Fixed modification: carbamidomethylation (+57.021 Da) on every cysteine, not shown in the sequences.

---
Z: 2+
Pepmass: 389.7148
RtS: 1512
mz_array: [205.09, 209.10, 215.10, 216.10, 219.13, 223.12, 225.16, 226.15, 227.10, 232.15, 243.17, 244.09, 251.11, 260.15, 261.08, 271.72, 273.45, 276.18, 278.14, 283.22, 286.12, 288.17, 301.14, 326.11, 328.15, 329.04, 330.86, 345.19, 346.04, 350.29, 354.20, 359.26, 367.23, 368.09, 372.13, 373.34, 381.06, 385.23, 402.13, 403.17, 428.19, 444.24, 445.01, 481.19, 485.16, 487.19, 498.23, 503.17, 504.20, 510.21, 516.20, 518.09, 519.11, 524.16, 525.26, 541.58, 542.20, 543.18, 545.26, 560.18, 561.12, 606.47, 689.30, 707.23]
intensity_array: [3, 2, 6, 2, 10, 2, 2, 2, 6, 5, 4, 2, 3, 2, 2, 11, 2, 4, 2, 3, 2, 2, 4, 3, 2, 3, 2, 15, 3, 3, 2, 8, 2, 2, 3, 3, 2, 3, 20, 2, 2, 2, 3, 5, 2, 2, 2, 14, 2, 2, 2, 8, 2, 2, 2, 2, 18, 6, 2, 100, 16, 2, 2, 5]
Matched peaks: 215.10 -> y2-NH3, 219.13 -> b2, 232.15 -> y2, 271.72 -> y6-H2O^2, 276.18 -> b3, 328.15 -> y3-NH3, 345.19 -> y3, 359.26 -> b4-H2O, 385.23 -> y4-NH3, 402.13 -> y4, 403.17 -> y4 iso1, 503.17 -> y5, 504.20 -> y5 iso1, 542.20 -> y6-H2O, 560.18 -> y6, 561.12 -> y6 iso1, 689.30 -> y7-H2O, 707.23 -> y7
Candidate sequences:
- AFGTGIGR (0.99)
Modified residues: none
Calculated mass: 777.4133 Da
Explained intensity: 67%
Bonds covered: 6 of 7
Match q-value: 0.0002
Precursor neutral mass: 777.415 Da
Order not fixed by the main ion series: G7-R8

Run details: Sample species: Bacillus subtilis subsp. subtilis NCIB 3610 = ATCC 6051 = DSM 10. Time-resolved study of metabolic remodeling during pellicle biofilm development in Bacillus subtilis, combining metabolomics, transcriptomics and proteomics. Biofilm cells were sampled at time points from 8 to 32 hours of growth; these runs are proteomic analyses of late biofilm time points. The proteins had been digested by trypsin. Fragmentation mode: HCD. Fragment tolerance: 0.5 m/z.